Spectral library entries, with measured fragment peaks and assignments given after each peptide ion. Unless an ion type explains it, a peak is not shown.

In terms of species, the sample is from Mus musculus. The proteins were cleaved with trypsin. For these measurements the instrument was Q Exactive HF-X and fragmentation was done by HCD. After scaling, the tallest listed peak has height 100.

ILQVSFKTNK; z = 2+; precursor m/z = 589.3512
84.045 23 imm Q-17
84.081 43 imm K-17
86.097 92 imm L/I
87.056 6 imm N
120.081 46 imm F
129.102 100 y1-18
147.113 47 y1
199.181 44 a2
227.176 18 b2
242.150 15 int. LQ
261.155 18 y2
355.234 14 b3
362.204 8 y3
467.264 10 y8-18^2
467.755 16 y8-17^2
476.266 6 y8^2
637.364 4 y5
724.401 19 y6
823.470 18 y7
934.506 8 y8-17
951.520 12 y8
1064.593 3 y9
Confidence: 0.99

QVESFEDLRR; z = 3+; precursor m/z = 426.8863
120.081 72 imm F
175.119 59 y1
200.139 24 a2
222.656 100 y3^2
339.168 8 b3-18
344.690 12 y5^2
418.225 27 y6^2
420.882 53 parent-18^3
461.740 57 y7^2
517.256 44 y8-18^2
526.263 71 y8^2
559.324 13 y4
671.353 9 y5-17
702.304 4 b6-18
817.335 10 b7-18
Confidence: 0.99